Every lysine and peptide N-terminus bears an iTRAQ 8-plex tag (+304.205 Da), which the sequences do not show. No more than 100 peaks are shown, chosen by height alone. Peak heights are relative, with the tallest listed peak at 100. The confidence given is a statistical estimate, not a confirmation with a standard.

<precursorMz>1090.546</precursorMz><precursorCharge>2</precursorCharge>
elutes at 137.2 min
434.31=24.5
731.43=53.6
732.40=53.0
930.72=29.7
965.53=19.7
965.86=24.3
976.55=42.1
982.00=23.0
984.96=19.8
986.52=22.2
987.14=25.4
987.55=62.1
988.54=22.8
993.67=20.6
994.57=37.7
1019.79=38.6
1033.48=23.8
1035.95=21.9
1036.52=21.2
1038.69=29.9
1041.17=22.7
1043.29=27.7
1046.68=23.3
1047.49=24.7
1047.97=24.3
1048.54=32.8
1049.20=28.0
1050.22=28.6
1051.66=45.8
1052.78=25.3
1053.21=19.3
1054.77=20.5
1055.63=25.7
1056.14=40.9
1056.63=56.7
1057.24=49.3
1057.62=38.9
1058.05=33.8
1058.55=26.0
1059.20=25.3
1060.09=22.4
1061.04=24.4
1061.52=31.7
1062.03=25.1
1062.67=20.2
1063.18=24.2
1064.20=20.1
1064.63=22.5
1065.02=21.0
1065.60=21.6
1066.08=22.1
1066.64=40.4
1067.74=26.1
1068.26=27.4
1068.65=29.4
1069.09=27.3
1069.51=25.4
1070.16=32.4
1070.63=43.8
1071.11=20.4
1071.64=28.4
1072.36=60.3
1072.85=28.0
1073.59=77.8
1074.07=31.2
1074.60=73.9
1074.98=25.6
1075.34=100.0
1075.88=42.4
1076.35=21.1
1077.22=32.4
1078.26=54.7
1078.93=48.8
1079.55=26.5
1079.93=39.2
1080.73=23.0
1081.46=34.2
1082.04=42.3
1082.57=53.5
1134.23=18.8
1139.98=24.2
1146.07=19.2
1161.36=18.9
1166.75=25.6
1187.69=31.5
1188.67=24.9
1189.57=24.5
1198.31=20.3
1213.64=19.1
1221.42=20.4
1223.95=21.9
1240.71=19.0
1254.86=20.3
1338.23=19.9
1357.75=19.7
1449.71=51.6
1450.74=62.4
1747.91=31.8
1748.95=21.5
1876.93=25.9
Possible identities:
- EFENSYIFDINTIDR 90%
PTMs: only the fixed ones
Formula: C91[13C]7H146N23[15N]O32
Monoisotopic mass: 2179.0740 Da
Share of listed intensity explained: 10%
Bonds covered: 3 of 14
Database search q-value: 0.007
Protein match: GRB2-associated-binding protein 1 (Gab1, Q9QYY0)
Protein's organism: Mus musculus
Observed mass: 2179.077 Da
Fragment ions:
434.31	b1
731.43	y6
993.67	y8
1046.68	a6
1056.63	b6-H2O
1081.46	prec-H2O^2
1187.69	b7
1188.67	b7+i
1449.71	b9

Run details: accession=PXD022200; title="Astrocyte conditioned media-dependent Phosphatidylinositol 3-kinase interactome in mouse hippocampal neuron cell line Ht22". Origin (species): Mus musculus. Recorded for this sample: strain: Ht22; material: cells; extract: PI3K p85 immunoprecipitate; mixed channels: astrocyte conditioned media x3, cell-free media x3, blocking-peptide negative control. Proteins were digested with trypsin. These are CID spectra acquired on Orbitrap Fusion. Fragment masses are of low resolution, good to about 0.5 m/z.